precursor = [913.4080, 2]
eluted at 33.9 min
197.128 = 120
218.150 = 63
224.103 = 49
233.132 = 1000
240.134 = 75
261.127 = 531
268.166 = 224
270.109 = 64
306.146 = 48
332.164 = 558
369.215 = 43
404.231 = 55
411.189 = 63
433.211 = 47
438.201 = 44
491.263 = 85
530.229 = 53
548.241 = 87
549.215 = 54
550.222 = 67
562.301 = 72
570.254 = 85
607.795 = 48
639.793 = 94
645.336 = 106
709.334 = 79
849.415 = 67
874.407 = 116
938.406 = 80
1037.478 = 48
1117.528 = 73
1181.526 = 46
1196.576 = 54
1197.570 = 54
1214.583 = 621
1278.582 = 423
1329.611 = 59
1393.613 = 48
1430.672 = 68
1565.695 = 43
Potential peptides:
* M(ox)IATDPGSVNDM(ox)ASWAK (near certain)
Mods: oxidation on M1 and oxidation on M12
Molecular formula: C76H120N20O28S2
Mass error: -0.4 ppm
Share of listed intensity explained: 89%
Bonds covered: 12 of 16
Observed mass: 1824.801 Da
Residues the ladder does not order: M1-I2, G7-S8, N10-D11, A16-K17
Marked peaks: 233.132 (a2); 1214.583 (y12-CH4SO); 332.164 (b3); 261.127 (b2); 1278.582 (y12); 268.166 (b3-CH4SO); 197.128 (b2-CH4SO); 874.407 (y8-CH4SO); 645.336 (y6-CH4SO); 639.793 (y12++); 548.241 (b5); 491.263 (y4); 570.254 (int PGSVND); 938.406 (y8); 709.334 (y6); 1117.528 (y11-CH4SO); 562.301 (y5); 270.109 (int DPG); 218.150 (y2); 1329.611 (y13-CH4SO); 404.231 (y3); 530.229 (b5-H2O); 1037.478 (y9); 607.795 (y12-CH4SO++); 1393.613 (y13); 433.211 (b4); 1181.526 (y11); 1565.695 (y15); 369.215 (b4-CH4SO)

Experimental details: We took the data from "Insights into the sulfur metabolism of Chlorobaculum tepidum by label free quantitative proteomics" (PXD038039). Sample from Chlorobaculum tepidum TLS. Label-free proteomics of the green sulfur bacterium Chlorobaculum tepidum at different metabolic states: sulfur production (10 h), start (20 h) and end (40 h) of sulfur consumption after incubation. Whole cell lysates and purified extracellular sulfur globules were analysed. The digestion used trypsin. Which fragmentation method? HCD.